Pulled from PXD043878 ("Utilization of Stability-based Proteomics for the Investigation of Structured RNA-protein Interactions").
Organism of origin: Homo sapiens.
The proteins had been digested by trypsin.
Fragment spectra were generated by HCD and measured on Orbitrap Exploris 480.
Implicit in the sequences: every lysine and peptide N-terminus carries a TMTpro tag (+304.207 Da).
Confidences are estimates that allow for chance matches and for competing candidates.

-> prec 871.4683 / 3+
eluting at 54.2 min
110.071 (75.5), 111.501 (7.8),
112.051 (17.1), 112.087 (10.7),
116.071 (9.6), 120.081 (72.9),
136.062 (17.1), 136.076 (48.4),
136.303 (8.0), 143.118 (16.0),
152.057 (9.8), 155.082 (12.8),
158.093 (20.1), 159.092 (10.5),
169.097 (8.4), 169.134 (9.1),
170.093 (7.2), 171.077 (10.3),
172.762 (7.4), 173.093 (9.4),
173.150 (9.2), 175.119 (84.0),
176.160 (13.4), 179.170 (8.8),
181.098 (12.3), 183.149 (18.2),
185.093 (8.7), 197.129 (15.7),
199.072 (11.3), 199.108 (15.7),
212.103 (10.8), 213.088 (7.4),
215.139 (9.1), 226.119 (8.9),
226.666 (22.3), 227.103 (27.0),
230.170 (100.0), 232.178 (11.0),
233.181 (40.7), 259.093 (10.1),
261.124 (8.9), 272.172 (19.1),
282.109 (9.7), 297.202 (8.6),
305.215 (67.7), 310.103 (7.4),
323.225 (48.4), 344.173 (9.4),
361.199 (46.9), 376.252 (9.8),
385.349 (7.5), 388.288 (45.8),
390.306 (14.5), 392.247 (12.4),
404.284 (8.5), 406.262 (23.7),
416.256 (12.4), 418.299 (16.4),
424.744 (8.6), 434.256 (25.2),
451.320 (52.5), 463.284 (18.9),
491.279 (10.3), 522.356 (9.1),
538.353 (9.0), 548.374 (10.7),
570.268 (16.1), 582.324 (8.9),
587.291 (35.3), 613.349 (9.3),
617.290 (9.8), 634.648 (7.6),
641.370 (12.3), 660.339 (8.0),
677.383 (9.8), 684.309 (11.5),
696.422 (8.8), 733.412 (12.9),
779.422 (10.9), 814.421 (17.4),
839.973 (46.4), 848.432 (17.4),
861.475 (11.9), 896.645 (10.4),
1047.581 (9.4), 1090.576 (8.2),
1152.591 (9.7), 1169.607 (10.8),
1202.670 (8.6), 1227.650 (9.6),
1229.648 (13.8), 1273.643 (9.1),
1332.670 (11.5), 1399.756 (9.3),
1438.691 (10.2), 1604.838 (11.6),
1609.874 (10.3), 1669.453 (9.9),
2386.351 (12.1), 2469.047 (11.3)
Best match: EGLEDKYNLQLNPEWR
ID confidence: confident
Next best: none
Mods: only the fixed ones; Molecular formula: C105[13C]14H184N26[15N]4O35; Calculated monoisotopic mass: 2611.3891 Da; Mass error: -2.3 ppm; Bond coverage: 11 of 15; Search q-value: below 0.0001; Taxon: Homo sapiens; Precursor neutral mass: 2611.383 Da; Order not fixed by the main ion series: L3-E4, L9-Q10, L11-N12, P13-E14
Explained peaks:
y1 175.119
y2 361.199
y4 587.291
y6 814.421
y9 1169.607
y10 1332.670
b1 434.256
b2 491.279
b4 733.412
b5 848.432
b8(2+) 779.422
y1-NH3 158.093
y2-NH3 344.173
y4-NH3 570.268
y5-NH3 684.309
y9-NH3 1152.591
a1 406.262
a2 463.284
internal EDK 677.383
R-NH3 immonium 112.087
Y immonium 136.076
W immonium 159.092
whole tag 305.215